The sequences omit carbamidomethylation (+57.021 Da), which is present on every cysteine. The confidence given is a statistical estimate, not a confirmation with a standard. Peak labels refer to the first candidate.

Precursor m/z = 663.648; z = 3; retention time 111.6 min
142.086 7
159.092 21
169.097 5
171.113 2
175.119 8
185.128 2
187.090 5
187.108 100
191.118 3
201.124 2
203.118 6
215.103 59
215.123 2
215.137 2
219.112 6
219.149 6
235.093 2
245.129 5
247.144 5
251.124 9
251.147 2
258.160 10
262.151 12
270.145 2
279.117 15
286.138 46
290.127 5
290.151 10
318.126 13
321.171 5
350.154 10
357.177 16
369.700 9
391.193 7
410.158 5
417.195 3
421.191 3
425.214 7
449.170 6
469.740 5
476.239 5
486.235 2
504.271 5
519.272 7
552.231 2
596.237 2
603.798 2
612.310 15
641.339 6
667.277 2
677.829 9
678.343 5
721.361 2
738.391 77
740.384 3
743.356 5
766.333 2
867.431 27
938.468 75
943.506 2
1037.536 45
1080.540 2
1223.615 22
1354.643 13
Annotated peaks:
159.092 → immonium W
171.113 → int. VA
175.119 → y1
187.108 → a2
191.118 → int. AF-CO
215.103 → b2
219.112 → int. AF
262.151 → y2
279.117 → int. FM
286.138 → b3
290.151 → int. AAF
318.126 → int. MW
321.171 → y5^2+
350.154 → int. AFM
357.177 → b4
369.700 → y6^2+
391.193 → y3
410.158 → int. FMM
417.195 → int. MWV
421.191 → int. AAFM
425.214 → y7-H2O^2+
449.170 → int. MMW
469.740 → y8^2+
486.235 → b5-H2O
504.271 → y4
519.272 → y9^2+
596.237 → int. FMMW
603.798 → y10-NH3^2+
612.310 → y10^2+
641.339 → y5
677.829 → y11^2+
721.361 → y6-NH3
738.391 → y6
743.356 → y12^2+
766.333 → b7
867.431 → y7
938.468 → y8
1037.536 → y9
1223.615 → y10
1354.643 → y11
What it could be:
- DVAAFMMWVAEPHLESR (99%)
Formula: C89H133N23O25S2; Monoisotopic mass: 1987.9284 Da; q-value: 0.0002; Observed mass: 1987.922 Da

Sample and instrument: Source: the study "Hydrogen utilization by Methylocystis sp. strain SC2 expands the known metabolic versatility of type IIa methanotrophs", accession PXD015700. Species: Methylocystis hydrogenophila. Experimental condition: strain: SC2; material: cells. Proteins were digested with trypsin. Instrument used: Q Exactive.